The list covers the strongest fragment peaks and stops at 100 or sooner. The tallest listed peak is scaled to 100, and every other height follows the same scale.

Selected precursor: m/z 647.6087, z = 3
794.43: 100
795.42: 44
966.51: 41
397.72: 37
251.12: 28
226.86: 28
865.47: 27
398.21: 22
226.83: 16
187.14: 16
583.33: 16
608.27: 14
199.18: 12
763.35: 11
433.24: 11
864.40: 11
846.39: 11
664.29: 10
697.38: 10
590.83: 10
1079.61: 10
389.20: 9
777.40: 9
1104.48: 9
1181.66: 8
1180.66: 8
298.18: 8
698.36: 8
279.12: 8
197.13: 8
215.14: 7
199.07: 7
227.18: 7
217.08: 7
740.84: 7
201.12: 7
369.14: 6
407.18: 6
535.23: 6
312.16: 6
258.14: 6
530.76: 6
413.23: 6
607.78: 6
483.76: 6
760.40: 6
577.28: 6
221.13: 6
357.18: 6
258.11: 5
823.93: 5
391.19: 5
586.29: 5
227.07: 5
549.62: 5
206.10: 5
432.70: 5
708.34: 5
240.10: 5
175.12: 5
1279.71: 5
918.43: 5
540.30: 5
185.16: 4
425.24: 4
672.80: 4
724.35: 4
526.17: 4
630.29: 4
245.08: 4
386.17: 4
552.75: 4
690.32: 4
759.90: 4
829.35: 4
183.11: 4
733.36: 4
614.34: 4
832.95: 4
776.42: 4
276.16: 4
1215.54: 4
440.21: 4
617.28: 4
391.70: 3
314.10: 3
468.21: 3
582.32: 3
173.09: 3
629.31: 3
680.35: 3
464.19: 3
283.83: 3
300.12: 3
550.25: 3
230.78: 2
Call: EDSETFQGEGHFSVDEK
Reliability: probable, 90%
Alternative assignments: nothing close
Modified residues: none
Formula: C82H117N21O34
Precursor mass error: -1.5 ppm
Share of listed intensity explained: 11%
Bond coverage: 8 of 16
Organism: Escherichia coli
Precursor neutral mass: 1939.804 Da
Fragment annotation: 217.08 -> a2 | 227.07 -> b2-H2O | 245.08 -> b2 | 258.14 -> y2-H2O | 314.10 -> b3-H2O | 391.19 -> y3 | 552.75 -> y10++ | 577.28 -> y5 | 607.78 -> y11-H2O++ | 608.27 -> y11-NH3++ | 690.32 -> y12++ | 724.35 -> y6 | 740.84 -> y13++ | 918.43 -> y8 | 1104.48 -> y10 | 1215.54 -> y11-NH3

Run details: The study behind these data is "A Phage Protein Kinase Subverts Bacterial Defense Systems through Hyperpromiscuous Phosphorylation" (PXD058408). The sample was sourced from Escherichia coli. Recorded for this sample: material: cells. Protein cleavage by trypsin. Fragmentation = HCD.